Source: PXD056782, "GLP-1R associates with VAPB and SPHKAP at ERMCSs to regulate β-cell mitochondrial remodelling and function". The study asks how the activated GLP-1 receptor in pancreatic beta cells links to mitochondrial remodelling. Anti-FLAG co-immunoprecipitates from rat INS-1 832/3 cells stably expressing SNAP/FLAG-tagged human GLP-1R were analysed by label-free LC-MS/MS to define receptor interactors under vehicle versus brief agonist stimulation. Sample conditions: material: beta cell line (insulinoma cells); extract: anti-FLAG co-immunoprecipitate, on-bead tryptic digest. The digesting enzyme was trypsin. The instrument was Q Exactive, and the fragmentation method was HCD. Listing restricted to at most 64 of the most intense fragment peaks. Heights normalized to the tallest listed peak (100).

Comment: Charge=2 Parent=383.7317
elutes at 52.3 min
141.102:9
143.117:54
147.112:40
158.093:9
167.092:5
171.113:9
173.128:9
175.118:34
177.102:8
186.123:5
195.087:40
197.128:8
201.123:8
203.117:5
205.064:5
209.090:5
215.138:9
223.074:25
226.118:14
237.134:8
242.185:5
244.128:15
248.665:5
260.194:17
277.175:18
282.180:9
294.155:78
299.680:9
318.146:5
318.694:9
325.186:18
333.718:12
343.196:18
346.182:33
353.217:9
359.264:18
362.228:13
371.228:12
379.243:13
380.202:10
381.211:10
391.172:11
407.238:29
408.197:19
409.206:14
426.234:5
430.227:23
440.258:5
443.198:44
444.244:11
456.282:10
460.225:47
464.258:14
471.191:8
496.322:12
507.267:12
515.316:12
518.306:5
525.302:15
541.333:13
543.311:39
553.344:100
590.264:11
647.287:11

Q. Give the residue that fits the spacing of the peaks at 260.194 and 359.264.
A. The step is 99.070; valine (V) has residue mass 99.068 and matches it.

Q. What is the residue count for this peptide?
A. Peptide length = 7 residues.

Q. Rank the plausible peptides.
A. [+43.0058]-GIGHVIK, highly likely

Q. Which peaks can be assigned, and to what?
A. 147.112: y1, 186.123: a2, 242.185: y2-H2O, 248.665: y4^2, 260.194: y2, 277.175: y5^2, 294.155: internal GHV, 333.718: y6^2, 359.264: y3, 380.202: a4, 407.238: internal IGHV, 408.197: b4, 496.322: y4, 507.267: b5, 553.344: y5

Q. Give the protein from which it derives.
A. Regulator of nonsense transcripts 1 (Upf1, A0A0U1RS25), residues 382 to 388.

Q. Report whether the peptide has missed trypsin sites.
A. The peptide contains none.

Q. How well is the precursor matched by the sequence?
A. theoretical_mz=383.7321; error=-1.1 ppm.